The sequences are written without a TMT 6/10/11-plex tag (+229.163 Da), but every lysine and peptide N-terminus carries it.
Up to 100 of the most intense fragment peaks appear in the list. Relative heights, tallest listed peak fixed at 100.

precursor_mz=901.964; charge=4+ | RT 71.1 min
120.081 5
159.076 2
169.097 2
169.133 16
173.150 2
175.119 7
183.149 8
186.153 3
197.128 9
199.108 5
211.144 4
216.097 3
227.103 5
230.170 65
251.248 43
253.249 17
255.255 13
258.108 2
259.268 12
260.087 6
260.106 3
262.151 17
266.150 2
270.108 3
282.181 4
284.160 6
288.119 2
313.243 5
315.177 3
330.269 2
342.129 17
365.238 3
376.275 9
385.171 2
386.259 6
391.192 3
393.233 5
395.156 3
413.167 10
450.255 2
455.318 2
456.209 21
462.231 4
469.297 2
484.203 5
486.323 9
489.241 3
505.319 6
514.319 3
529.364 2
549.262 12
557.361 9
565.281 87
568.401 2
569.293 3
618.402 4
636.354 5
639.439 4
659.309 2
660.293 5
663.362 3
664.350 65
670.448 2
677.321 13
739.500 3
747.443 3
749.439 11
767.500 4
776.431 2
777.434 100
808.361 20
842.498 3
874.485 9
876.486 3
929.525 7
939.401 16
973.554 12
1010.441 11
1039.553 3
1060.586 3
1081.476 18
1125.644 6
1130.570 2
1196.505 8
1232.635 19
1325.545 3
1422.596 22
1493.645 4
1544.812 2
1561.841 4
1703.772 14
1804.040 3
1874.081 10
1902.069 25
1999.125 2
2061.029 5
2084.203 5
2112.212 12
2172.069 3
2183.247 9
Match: YGDVLPVSGDLAQKPIAPEDAAMMQSAESR
How sure: very strong
Mods: only the fixed ones
Theoretical neutral mass: 3603.8319 Da
Share of listed intensity explained: 81%
Backbone bonds with an ion: 27 of 29
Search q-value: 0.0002
Measured neutral mass: 3603.827 Da
Stretches of unproven order: G9-D10, A12-Q13
Peaks accounted for: 159.076 = internal SA; 169.097 = internal AP; 169.133 = internal PV-CO; 175.119 = y1+; 183.149 = internal LP-CO; 197.128 = internal PV; 199.108 = internal PE-CO; 211.144 = internal LP; 216.097 = internal QS; 227.103 = internal PE; 230.170 = intact tag; 258.108 = internal DAA; 260.087 = internal SGD; 260.106 = internal MQ; 262.151 = y2+; 266.150 = internal PVS-H2O; 270.108 = internal SAE-H2O; 282.181 = internal PIA; 284.160 = internal PVS; 288.119 = internal SAE; 342.129 = internal PED; 365.238 = a1+; 391.192 = y3+; 393.233 = b1+; 413.167 = internal APED; 450.255 = b2+; 455.318 = internal KP; 456.209 = internal PVSGD; 462.231 = y4+; 484.203 = internal PEDAA; 486.323 = internal QK; 549.262 = y5+; 557.361 = internal AQK; 565.281 = b3+; 568.401 = internal KPI; 569.293 = internal PVSGDL; 636.354 = a4+; 639.439 = internal KPIA; 659.309 = y6-H2O+; 660.293 = y6-NH3+; 664.350 = b4+; 670.448 = internal LAQK; 677.321 = y6+; 749.439 = a5+; 777.434 = b5+; 808.361 = y7+; 874.485 = b6+; 939.401 = y8+; 973.554 = b7+; 1010.441 = y9+; 1060.586 = b8+; 1081.476 = y10+; 1130.570 = y19++; 1196.505 = y11+; 1232.635 = b10+; 1325.545 = y12+; 1422.596 = y13+; 1493.645 = y14+; 1544.812 = b13+; 1703.772 = y16+; 1874.081 = a14+; 1902.069 = b14+; 1999.125 = b15+; 2061.029 = y17+; 2084.203 = a16+; 2112.212 = b16+; 2172.069 = y18-NH3+; 2183.247 = b17+

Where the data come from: Origin (species): Lathyrus oleraceus subsp. oleraceus. The sample: material: seed protein isolate. Digestion: trypsin. MS used: Q Exactive.